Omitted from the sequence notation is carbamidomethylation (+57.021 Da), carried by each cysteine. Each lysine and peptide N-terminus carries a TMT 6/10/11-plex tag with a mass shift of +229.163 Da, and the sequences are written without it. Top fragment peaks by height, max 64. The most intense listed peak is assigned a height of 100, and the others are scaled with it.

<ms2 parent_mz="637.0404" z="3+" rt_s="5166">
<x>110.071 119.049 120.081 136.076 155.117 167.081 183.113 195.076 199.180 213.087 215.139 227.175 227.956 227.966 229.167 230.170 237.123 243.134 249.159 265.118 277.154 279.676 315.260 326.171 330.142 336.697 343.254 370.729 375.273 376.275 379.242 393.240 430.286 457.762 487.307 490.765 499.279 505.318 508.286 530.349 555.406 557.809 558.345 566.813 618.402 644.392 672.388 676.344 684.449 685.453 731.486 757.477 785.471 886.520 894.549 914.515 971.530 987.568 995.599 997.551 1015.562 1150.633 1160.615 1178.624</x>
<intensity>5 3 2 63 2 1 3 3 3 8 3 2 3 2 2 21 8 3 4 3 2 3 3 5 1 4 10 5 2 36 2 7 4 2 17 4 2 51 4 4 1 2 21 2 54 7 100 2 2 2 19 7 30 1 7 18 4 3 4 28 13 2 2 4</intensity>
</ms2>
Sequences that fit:
1) ISGANIETYLLEK - very strong
Mods: only the fixed ones | Chemical formula: C81[13C]8H147N17[15N]2O26 | Calculated mass: 1908.0974 Da | Mass error: +1.0 ppm | Observed mass: 1908.099 Da | Peptide ends: one end was not made by the enzyme | Order not shown by the fragments: none
Assigned peaks: 672.39 -> b5, 136.08 -> Y immonium, 618.40 -> y3, 505.32 -> y2, 376.28 -> y1, 785.47 -> b6, 997.55 -> b8-H2O, 230.17 -> cleaved tag, 558.35 -> b4, 731.49 -> y4, 914.52 -> b7, 487.31 -> b3, 1015.56 -> b8, 343.25 -> b1, 237.12 -> int. TY-CO, 757.48 -> a6, 894.55 -> y5, 644.39 -> a5, 430.29 -> b2, 530.35 -> a4, 1178.62 -> b9, 249.16 -> int. YL-CO, 995.60 -> y6, 243.13 -> int. IE, 215.14 -> int. IE-CO, 199.18 -> int. LL-CO, 315.26 -> a1, 265.12 -> int. TY, 987.57 -> a8, 1160.62 -> b9-H2O, 277.15 -> int. YL, 1150.63 -> a9, 227.18 -> int. LL, 886.52 -> a7, 330.14 -> int. SGAN

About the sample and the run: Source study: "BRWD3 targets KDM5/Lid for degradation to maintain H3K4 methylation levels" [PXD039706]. Source organism: Drosophila melanogaster. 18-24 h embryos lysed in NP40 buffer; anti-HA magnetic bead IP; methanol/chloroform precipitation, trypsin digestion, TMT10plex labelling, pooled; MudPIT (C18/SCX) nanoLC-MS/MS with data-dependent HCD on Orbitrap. Experimental condition: material: embryos; time: 18-24 h after egg laying; extract: anti-HA immunoprecipitation; mixed conditions: BRWD3-HA IP and Oregon-R control IP, 3 replicates each. Protease: trypsin. Which instrument and fragmentation? Orbitrap Fusion and HCD.